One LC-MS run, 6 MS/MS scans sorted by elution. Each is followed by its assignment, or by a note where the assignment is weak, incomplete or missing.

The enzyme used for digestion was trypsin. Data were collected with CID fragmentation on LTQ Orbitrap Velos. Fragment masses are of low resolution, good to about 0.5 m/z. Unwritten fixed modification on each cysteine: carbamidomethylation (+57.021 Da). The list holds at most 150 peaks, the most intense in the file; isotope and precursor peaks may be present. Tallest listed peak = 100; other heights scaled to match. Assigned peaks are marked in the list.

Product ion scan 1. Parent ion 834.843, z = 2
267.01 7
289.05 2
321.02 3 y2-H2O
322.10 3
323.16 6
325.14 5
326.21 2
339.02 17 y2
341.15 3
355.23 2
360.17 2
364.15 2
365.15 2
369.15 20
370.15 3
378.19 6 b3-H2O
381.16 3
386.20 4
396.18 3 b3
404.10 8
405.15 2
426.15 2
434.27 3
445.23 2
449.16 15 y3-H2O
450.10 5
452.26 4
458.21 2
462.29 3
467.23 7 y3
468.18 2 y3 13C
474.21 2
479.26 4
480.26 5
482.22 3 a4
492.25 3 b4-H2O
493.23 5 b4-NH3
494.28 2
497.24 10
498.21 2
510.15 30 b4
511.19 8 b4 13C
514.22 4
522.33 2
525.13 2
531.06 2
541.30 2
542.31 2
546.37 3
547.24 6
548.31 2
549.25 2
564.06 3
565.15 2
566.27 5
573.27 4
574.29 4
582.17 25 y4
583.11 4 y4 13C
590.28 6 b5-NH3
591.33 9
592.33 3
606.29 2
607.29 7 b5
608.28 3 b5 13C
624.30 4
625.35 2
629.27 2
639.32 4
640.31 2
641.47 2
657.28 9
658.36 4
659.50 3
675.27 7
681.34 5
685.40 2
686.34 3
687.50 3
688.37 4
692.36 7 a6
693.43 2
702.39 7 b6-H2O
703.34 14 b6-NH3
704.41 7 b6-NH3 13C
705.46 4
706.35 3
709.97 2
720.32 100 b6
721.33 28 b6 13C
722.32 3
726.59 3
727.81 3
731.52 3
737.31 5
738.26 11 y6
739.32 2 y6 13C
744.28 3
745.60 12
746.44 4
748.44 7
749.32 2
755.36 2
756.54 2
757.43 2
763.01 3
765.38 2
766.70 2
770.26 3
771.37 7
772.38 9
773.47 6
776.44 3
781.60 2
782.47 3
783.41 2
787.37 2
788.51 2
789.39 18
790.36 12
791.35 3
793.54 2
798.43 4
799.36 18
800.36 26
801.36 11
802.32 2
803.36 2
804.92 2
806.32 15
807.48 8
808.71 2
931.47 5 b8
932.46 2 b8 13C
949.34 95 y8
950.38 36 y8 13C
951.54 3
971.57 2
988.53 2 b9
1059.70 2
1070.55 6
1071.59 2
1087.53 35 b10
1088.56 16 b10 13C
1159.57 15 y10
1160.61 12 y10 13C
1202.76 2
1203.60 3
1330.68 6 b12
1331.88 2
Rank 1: HEENPINPGVDQCC [0.60]; alternatively HEENPIPNGVDQCC [0.35]
Two adjacent residues could be the other way round.

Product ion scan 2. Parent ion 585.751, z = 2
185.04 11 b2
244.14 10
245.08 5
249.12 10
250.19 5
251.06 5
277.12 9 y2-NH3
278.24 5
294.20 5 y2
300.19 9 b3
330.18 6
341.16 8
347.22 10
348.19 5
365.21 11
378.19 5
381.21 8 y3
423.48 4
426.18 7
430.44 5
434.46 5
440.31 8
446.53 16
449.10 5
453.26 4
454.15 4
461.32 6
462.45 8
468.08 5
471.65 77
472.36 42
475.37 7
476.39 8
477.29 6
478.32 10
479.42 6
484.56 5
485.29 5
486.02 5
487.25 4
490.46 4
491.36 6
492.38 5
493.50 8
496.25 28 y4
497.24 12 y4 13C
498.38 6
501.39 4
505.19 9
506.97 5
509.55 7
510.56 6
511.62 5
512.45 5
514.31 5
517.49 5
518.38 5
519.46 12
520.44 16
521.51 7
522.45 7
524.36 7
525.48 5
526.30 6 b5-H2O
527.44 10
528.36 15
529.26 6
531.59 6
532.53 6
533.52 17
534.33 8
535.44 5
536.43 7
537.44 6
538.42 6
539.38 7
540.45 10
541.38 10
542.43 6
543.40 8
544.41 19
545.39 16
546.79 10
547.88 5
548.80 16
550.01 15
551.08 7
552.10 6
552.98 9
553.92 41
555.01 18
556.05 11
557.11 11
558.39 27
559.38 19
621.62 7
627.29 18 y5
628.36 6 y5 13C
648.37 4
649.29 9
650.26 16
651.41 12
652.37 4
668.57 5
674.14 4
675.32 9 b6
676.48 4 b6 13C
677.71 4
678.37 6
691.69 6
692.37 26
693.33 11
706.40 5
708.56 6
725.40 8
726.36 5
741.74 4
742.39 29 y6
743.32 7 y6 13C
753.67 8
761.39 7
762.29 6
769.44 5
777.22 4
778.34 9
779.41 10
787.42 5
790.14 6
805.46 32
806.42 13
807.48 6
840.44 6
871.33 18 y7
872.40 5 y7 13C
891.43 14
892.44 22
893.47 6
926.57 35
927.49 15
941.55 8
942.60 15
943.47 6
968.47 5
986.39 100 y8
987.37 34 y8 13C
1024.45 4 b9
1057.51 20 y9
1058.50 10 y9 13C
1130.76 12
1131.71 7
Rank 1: LADEDMN(+0.98)SFK [0.98]

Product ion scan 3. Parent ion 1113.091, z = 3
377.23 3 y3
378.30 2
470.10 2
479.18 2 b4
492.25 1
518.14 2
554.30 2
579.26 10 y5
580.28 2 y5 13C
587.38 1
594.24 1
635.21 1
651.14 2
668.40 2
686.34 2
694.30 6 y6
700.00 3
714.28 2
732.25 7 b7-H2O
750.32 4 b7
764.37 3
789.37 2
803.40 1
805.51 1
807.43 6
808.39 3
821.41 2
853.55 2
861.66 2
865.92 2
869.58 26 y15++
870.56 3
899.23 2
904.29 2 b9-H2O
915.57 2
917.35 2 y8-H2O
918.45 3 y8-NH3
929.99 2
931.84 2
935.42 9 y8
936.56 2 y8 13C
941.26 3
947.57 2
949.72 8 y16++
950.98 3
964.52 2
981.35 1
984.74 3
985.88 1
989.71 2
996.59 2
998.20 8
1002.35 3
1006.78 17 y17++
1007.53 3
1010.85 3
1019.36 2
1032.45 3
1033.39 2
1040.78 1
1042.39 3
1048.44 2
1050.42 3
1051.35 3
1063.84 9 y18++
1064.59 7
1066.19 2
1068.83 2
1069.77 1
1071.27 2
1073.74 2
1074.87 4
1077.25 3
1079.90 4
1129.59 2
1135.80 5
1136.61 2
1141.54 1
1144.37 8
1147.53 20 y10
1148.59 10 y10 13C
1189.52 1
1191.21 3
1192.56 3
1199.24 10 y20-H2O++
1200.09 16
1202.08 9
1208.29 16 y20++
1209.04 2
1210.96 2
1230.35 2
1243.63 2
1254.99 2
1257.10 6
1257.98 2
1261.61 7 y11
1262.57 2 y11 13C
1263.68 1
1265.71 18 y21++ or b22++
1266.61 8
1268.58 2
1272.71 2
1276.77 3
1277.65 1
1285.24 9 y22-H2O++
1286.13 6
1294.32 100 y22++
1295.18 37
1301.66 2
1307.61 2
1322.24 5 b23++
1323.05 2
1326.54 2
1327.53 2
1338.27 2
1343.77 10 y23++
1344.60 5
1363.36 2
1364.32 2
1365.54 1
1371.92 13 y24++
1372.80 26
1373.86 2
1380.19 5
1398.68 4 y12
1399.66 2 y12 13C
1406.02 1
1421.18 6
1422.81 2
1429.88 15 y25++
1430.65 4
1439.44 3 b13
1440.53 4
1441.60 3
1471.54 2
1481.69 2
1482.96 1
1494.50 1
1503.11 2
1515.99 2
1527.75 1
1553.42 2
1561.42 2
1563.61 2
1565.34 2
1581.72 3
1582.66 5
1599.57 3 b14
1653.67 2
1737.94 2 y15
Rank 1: DTDM(+15.99)DGVGDQCDNCPLEHNPDQLDSDSDR picked at isotope +1 [0.40]; alternatively DTDM(+15.99)DGVGDQCDN(+0.98)CPLEHNPDQLDSDSDR [0.25]; alternatively DTDM(+15.99)DGVGDQ(+0.98)CDNCPLEHNPDQLDSDSDR [0.15]; alternatively DTDM(+15.99)DGVGDQCDNCPLEHN(+0.98)PDQLDSDSDR [0.05]

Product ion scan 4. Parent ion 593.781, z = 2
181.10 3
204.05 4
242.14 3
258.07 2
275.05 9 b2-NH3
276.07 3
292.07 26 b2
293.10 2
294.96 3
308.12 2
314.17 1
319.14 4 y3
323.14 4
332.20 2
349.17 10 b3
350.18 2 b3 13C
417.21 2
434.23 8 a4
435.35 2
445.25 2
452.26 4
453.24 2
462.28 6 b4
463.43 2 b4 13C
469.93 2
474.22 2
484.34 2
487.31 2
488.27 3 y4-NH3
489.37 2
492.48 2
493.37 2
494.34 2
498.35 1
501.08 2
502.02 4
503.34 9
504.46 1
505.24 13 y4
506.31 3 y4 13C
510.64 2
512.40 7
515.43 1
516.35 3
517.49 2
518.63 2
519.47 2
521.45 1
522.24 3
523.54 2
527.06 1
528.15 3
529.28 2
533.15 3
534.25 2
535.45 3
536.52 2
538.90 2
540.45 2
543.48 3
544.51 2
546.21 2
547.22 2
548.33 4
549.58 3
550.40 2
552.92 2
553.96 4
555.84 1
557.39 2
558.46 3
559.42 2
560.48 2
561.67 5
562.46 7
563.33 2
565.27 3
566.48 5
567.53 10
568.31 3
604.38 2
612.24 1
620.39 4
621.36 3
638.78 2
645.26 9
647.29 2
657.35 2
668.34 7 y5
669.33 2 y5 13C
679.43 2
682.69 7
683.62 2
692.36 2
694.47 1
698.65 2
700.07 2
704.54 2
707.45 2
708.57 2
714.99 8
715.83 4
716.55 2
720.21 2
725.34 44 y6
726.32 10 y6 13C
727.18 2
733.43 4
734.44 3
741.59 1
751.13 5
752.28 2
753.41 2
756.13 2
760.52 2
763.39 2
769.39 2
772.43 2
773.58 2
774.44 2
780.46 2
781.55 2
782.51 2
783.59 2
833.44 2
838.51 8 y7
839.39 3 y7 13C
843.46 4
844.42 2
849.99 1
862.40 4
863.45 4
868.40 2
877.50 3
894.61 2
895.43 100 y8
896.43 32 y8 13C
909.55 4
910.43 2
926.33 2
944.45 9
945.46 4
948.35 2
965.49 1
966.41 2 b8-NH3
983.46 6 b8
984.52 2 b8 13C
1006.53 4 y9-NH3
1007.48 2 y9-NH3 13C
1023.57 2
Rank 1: YQGLGYWN(+0.98)GK [0.99]

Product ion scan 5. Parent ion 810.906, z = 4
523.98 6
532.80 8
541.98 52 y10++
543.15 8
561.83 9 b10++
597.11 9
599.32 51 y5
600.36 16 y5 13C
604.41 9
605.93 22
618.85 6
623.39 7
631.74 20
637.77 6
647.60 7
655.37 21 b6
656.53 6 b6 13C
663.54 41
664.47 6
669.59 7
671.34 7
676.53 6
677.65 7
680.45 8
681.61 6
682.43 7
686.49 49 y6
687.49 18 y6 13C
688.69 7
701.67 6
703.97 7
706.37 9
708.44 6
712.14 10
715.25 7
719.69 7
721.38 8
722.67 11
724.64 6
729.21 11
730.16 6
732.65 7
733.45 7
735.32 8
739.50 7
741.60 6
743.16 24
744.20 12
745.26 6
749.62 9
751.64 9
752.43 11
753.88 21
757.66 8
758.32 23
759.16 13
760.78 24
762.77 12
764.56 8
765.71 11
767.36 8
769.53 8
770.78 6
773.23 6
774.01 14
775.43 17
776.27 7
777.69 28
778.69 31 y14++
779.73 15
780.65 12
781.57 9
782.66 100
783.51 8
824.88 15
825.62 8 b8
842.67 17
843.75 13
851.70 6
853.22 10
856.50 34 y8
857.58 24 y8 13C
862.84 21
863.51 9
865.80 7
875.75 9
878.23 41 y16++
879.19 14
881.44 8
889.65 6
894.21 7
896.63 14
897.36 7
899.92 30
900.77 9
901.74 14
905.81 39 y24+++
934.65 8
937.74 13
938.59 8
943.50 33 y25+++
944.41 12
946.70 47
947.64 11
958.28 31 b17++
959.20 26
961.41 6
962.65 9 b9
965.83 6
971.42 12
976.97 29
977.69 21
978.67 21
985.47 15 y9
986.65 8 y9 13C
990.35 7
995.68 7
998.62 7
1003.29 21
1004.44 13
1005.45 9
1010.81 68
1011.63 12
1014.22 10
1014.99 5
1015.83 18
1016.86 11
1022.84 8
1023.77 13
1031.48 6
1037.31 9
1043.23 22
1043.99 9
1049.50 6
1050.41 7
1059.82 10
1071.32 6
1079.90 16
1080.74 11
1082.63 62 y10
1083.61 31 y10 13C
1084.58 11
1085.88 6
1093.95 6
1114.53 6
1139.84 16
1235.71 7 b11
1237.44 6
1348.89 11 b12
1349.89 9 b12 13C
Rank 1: LPTTLELGHCIIHAEN(+0.98)DDKPEGLSPNVNR [0.55]; alternatively LPTTLELGHCIIHAENDDKPEGLSPNVNR picked at isotope +1 [0.15]
The 1 Da shift has two readings: isotope or deamidation.

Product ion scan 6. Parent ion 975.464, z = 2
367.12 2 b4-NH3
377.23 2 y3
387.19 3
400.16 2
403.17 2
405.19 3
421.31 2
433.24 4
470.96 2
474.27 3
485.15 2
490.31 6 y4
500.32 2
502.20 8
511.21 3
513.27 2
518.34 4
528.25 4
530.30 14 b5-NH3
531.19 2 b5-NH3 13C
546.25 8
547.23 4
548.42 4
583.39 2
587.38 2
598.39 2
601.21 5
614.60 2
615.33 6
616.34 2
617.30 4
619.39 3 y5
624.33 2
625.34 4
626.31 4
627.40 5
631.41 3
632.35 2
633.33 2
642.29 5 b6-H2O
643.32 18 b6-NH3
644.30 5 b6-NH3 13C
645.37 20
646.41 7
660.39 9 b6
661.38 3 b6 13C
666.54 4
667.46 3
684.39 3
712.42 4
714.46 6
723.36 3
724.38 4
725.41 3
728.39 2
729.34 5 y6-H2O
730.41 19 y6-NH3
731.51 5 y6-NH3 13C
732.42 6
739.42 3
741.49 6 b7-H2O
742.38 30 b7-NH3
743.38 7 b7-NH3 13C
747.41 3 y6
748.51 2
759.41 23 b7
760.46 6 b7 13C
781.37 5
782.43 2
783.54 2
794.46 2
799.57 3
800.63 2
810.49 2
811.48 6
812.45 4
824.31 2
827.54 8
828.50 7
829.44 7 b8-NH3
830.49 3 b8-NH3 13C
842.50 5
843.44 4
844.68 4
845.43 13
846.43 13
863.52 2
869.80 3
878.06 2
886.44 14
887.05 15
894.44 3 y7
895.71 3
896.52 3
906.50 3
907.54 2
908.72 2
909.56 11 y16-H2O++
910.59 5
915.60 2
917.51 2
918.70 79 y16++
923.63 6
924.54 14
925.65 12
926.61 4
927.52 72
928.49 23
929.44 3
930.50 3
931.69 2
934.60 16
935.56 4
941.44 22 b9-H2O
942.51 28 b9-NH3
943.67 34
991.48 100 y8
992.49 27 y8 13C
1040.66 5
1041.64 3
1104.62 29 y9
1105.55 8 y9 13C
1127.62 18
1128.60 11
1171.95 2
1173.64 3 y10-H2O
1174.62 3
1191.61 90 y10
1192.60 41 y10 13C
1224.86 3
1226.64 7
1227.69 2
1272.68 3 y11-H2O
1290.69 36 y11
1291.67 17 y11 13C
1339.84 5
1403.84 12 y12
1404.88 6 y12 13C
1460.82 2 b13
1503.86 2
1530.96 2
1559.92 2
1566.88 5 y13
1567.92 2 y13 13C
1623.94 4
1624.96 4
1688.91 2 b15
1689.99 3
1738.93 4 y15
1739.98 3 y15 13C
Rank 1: NPN(+0.98)GYLVSIPM(+15.99)QELDDK [0.95]